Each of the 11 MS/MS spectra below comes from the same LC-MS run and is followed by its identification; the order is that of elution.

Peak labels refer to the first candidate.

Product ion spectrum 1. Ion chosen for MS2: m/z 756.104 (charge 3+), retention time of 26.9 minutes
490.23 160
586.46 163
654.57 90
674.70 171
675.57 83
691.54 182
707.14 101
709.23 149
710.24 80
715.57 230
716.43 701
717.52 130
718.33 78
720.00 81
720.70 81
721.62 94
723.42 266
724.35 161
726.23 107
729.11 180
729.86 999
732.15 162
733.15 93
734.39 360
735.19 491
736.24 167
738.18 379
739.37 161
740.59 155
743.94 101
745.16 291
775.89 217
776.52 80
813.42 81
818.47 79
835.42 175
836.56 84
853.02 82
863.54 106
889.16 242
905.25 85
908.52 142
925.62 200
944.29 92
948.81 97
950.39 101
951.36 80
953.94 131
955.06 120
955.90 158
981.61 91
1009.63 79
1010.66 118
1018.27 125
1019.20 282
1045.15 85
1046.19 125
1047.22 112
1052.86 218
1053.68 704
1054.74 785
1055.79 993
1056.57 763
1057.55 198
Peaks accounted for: b2 = 490.23, b4 or b8^2+ = 716.43, y8^2+ = 775.89, b5 = 813.42, y4-NH3 = 818.47, y4 = 835.42, y4 13C = 836.56, y10^2+ = 889.16, b11^2+ = 908.52, y5 = 950.39
Suggested sequence: [TMTpro]-GQPEPAK[TMTpro]DQQQK[TMTpro] (strong)
Bond coverage: 6 of 11

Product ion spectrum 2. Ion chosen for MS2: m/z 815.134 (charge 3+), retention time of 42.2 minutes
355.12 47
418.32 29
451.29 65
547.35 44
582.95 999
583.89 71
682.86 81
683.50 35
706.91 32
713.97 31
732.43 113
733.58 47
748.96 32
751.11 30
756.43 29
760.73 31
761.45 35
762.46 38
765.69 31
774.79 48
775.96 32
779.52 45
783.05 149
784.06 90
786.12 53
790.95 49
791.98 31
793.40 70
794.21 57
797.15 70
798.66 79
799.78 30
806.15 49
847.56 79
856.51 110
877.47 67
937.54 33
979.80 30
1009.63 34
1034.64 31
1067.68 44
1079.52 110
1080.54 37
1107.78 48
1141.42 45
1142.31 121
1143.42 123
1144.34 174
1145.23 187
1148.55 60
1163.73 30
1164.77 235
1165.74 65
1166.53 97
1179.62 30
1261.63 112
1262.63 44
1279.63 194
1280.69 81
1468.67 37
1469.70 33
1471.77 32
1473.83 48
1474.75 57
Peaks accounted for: b1 = 418.32, y1 = 451.29, b2 = 547.35, y5^2+ = 582.95, y7^2+ = 682.86, b4 = 762.46, b5 = 877.47, y4 = 1067.68, b7 = 1079.52, b7 13C = 1080.54, b8-H2O = 1148.55, y5 = 1164.77, y5 13C = 1165.74, b8 = 1166.53, b9-H2O = 1261.63, b9 = 1279.63, b9 13C = 1280.69, b11 = 1473.83
Suggested sequence: [TMTpro]-LESQDSDSIPPSK[TMTpro]K[TMTpro] (very strong)
Bond coverage: 10 of 13

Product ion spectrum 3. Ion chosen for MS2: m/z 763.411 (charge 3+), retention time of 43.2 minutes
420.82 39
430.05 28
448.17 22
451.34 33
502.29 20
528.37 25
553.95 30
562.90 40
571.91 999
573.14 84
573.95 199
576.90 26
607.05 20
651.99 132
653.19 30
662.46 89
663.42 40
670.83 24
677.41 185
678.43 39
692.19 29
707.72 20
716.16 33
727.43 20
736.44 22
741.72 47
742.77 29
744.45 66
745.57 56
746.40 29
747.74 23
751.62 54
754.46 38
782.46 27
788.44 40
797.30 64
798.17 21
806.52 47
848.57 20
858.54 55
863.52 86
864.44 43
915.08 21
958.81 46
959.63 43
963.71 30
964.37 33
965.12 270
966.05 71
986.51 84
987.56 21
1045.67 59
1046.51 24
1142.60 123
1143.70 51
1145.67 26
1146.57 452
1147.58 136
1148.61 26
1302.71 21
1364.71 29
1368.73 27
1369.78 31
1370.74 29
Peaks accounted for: y1 = 451.34, y8^2+ = 571.91, b9^2+ = 573.95, y9^2+ = 651.99, b11^2+ = 670.83, y3 = 677.41, y3 13C = 678.43, b6-H2O = 727.43, b14^2+ = 806.52, b7 = 858.54, b8 = 986.51, b8 13C = 987.56, y7 = 1045.67, y7 13C = 1046.51, y8 = 1142.60, y8 13C = 1143.70, b9 = 1146.57, b9 13C = 1147.58, y9 = 1302.71
Suggested sequence: [TMTpro]-AGGGPTLQC[Carbamidomethyl]PPPSSPEK[TMTpro] (strong)
Bond coverage: 7 of 16

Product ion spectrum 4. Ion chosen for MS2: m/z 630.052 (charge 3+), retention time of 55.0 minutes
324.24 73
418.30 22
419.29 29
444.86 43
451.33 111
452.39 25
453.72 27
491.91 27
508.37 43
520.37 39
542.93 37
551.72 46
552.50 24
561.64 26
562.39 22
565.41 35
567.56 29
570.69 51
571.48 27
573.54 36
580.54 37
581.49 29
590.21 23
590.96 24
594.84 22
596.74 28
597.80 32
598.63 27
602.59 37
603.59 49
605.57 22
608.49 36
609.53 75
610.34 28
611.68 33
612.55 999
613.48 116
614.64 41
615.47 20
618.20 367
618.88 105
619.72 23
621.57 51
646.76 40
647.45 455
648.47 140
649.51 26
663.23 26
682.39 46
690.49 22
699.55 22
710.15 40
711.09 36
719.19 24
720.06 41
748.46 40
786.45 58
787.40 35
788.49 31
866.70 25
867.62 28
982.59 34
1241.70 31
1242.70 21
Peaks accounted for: y1 = 451.33, y1 13C = 452.39, b10-H2O^2+ = 612.55, y3 = 647.45, y3 13C = 648.47, b4 = 699.55, y4 = 748.46, b5 = 786.45, b5 13C = 787.40, b7 = 982.59, b10 = 1241.70, b10 13C = 1242.70
Suggested sequence: [TMTpro]-SPPLSPVGTTPVK[TMTpro] (very strong)
Bond coverage: 6 of 12

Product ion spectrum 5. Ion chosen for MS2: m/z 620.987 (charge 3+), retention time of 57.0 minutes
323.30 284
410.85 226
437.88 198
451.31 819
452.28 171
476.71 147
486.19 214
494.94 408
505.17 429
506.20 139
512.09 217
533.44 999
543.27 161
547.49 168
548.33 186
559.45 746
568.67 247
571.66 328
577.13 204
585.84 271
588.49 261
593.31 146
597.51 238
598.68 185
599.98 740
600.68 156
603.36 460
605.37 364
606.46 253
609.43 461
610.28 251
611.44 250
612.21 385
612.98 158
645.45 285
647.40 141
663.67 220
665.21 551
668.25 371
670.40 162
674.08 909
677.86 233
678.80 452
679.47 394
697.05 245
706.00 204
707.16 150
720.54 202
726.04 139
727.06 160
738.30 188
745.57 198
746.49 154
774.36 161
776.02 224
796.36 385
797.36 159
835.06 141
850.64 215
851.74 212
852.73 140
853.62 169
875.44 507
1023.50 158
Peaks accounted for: y5 = 505.17, y5 13C = 506.20, b7^2+ = 533.44, y10^2+ = 568.67, b8^2+ = 597.51, y6 = 668.25, b9^2+ = 678.80, y7 = 796.36, y7 13C = 797.36, b13-H2O^2+ = 835.06, y9 = 1023.50
Suggested sequence: [TMTpro]-AM[Oxidation]TTLNIQYGDSAR (strong)
Bond coverage: 5 of 13

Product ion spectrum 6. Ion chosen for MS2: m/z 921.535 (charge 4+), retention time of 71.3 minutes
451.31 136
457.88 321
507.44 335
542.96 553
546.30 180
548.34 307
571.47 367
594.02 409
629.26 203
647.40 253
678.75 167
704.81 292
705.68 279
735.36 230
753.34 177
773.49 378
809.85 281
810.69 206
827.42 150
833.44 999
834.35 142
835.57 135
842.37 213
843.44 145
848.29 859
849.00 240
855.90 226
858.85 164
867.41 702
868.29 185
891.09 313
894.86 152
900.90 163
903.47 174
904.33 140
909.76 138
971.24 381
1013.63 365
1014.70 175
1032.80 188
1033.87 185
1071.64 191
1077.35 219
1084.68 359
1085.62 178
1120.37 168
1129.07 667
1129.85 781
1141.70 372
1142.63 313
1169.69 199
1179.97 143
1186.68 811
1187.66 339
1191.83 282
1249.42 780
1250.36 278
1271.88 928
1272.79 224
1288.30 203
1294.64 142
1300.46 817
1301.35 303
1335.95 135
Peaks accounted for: y1 = 451.31, b3 = 546.30, y2 = 548.34, y8^2+ = 594.02, b4 = 647.40, y15^3+ or b14-H2O^2+ = 753.34, y4 = 773.49, y18^3+ = 848.29, y19^3+ = 867.41, y20^3+ = 891.09, b8 = 1013.63, b8 13C = 1014.70, y7-H2O or y14-H2O^2+ = 1071.64, b9 = 1084.68, b9 13C = 1085.62, y15^2+ = 1129.07, b10 = 1141.70, b10 13C = 1142.63, y8-NH3 = 1169.69, y16^2+ = 1179.97, y8 = 1186.68, y8 13C = 1187.66, b20^2+ = 1249.42, y18^2+ = 1271.88, y19^2+ = 1300.46, y20^2+ = 1335.95
Suggested sequence: [TMTpro]-AGITPVAVAGPSTPLEADLK[TMTpro]PSQTPQPK[TMTpro] (strong)
Bond coverage: 11 of 27

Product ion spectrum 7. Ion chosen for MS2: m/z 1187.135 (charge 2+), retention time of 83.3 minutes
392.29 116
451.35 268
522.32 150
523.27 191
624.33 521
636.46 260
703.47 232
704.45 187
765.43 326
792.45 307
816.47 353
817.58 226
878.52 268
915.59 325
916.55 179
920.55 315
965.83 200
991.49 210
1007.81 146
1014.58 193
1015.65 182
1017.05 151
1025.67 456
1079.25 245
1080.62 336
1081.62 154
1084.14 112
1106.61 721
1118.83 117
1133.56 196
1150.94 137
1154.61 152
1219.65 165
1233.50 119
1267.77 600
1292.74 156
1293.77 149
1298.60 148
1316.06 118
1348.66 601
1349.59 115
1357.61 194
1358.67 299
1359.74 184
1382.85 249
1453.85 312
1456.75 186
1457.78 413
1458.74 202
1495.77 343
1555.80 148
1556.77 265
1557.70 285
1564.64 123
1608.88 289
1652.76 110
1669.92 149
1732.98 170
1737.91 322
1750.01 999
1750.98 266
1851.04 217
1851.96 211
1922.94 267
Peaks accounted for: b1 = 392.29, y1 = 451.35, y2 = 522.32, b2 = 523.27, b3 = 624.33, y3 = 636.46, b4-H2O = 703.47, y4 = 765.43, b5 = 792.45, y5 = 878.52, b6 = 920.55, b7 = 991.49, y6 = 1025.67, b8 = 1106.61, y7 = 1154.61, b9 = 1219.65, y8 = 1267.77, b10 = 1348.66, b10 13C = 1349.59, y9 = 1382.85, y10 = 1453.85, b11 = 1495.77, b12 = 1608.88, y13-NH3 = 1732.98, b13 = 1737.91, y13 = 1750.01, y13 13C = 1750.98, y14 = 1851.04, b14 = 1851.96, b15 = 1922.94
Suggested sequence: [TMTpro]-SMTPAQADLEFLENAK[TMTpro] (very strong)
Bond coverage: 14 of 15

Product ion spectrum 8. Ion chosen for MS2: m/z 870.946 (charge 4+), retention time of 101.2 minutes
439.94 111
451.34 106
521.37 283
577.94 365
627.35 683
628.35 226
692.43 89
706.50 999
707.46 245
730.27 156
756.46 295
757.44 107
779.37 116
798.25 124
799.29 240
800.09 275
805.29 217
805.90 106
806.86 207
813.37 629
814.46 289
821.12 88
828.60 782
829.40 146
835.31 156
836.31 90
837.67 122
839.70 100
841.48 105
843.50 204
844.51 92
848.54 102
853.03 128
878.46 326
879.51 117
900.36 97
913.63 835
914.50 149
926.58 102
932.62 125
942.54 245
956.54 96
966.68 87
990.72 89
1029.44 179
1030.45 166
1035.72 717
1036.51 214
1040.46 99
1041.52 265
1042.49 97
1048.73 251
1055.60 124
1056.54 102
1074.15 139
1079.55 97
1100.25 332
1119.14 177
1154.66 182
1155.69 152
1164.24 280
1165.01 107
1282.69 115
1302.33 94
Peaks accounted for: y11^2+ or b8^2+ = 577.94, y6 = 627.35, y6 13C = 628.35, b4 = 692.43, y13^2+ or b10^2+ = 706.50, y7 = 756.46, y7 13C = 757.44, b5 = 779.37, y8 = 813.37, y8 13C = 814.46, y15^2+ = 828.60, b6 = 878.46, b6 13C = 879.51, b13^2+ = 913.63, y9 = 926.58, y17^2+ = 942.54, b15^2+ or y18^2+ = 1035.72, b7 = 1041.52, b7 13C = 1042.49, y10 = 1055.60, y10 13C = 1056.54, y19^2+ or b16^2+ = 1100.25, y11 or b8 = 1154.66, y20^2+ or b17^2+ = 1164.24, y12 or b9 = 1282.69, y22^2+ = 1302.33
Suggested sequence: [TMTpro]-ASQTSVYLQEWDIPFEQVELGEPIGQGR (very strong)
Bond coverage: 11 of 27

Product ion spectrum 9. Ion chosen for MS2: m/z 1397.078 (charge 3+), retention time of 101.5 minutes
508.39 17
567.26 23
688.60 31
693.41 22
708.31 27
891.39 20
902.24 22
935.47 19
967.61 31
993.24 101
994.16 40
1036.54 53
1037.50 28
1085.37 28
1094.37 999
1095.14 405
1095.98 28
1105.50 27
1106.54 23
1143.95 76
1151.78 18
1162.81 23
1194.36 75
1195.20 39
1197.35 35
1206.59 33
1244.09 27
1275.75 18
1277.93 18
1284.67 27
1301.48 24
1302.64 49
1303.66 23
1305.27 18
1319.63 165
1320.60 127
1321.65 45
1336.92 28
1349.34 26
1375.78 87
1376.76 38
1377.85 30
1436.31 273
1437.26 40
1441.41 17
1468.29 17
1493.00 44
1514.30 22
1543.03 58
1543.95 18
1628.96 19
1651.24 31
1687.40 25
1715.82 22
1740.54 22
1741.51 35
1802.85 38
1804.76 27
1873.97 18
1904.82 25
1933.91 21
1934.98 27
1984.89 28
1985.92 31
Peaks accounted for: y2 = 508.39, b6 = 891.39, y17^2+ = 967.61, b17-H2O^2+ = 993.24, y8 = 1036.54, y8 13C = 1037.50, y20^2+ = 1094.37, b8 = 1105.50, b8 13C = 1106.54, y22^2+ = 1194.36, b9 = 1206.59, y23^2+ = 1244.09, b10 = 1319.63, b10 13C = 1320.60, y25^2+ = 1336.92, y11 = 1375.78, y11 13C = 1376.76, y29^2+ = 1543.03, b15 = 1802.85, y17 = 1933.91, y17 13C = 1934.98, b17-H2O = 1984.89, b17-H2O 13C = 1985.92
Suggested sequence: [TMTpro]-GEETGIDVTLPTGEVTVPGVSGDVSLPEIATGGLEGK[TMTpro] (strong)
Bond coverage: 12 of 36

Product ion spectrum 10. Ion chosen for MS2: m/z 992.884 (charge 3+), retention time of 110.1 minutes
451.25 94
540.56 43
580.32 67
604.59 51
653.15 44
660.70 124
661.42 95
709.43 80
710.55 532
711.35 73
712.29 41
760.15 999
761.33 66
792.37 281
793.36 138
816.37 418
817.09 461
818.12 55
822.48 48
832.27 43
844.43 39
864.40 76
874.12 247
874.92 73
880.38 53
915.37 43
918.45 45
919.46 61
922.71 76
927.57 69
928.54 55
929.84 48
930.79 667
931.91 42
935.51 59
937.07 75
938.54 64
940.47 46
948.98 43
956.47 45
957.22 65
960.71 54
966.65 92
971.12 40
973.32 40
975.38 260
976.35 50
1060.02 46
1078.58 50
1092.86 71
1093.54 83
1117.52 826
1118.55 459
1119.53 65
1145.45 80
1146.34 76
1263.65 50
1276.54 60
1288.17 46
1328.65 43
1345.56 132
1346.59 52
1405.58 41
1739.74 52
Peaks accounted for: y1 = 451.25, b9^2+ = 660.70, b10^2+ = 710.55, b11^2+ = 760.15, y4 = 792.37, y4 13C = 793.36, b12^2+ = 816.37, b13^2+ = 874.12, b14^2+ = 930.79, b7 = 1078.58, b17^2+ = 1093.54, y7 = 1117.52, y7 13C = 1118.55, y9-NH3 = 1328.65, y9 = 1345.56, y9 13C = 1346.59
Suggested sequence: [TMTpro]-M[Oxidation]VEEIGVELVVLDLPDLPEDK[TMTpro] (strong)
Bond coverage: 9 of 20

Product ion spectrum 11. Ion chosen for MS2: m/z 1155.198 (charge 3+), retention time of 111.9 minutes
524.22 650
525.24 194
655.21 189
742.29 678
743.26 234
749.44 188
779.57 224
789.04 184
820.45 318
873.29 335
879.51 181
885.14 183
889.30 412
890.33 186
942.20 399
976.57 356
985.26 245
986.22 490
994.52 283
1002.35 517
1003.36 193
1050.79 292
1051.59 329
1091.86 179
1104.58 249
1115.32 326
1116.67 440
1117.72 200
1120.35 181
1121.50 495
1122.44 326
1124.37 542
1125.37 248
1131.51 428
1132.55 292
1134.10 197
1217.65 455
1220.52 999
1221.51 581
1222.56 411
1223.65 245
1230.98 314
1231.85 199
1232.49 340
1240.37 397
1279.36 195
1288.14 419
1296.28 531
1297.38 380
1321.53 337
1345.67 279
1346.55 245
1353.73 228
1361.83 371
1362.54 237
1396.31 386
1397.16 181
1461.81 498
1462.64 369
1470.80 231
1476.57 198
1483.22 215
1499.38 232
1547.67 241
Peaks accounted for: y4 = 524.22, y4 13C = 525.24, y5 = 655.21, y6 = 742.29, y6 13C = 743.26, b4 = 749.44, b5 = 820.45, b14^2+ = 879.51, y7 = 889.30, y7 13C = 890.33, b16^2+ = 994.52, y8 = 1002.35, y8 13C = 1003.36, b18^2+ = 1116.67, b8 = 1121.50, y9 = 1131.51, y9 13C = 1132.55, b9 = 1220.52, b9 13C = 1221.51, y10 = 1232.49, y22^2+ or b21-H2O^2+ = 1279.36, b21^2+ = 1288.14, b10 = 1321.53, y11 = 1345.67, y11 13C = 1346.55, b22^2+ = 1361.83, b23-H2O^2+ = 1396.31, b24-H2O^2+ = 1461.81, b24^2+ = 1470.80, y12 = 1476.57, b25^2+ = 1499.38
Suggested sequence: [TMTpro]-EEDAASTLVTGSEYETMLTEIM[Oxidation]SMGYER (strong) or [TMTpro]-EEDAASTLVTGSEYETMLTEIMSM[Oxidation]GYER (very weak)
Same sequence; the site is what is uncertain.
Bond coverage: 16 of 27

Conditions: Sample: Homo sapiens. Sample conditions: material: retina (macular punch inferior to fovea); mixed in multiplex: post-mortem interval 12 h and 18 h, 7 donors; fraction: high pH fraction 24% acetonitrile. Digestion: trypsin. The instrument was Orbitrap Eclipse, and the fragmentation method was CID. MS2 resolution: low (0.5 m/z tolerance).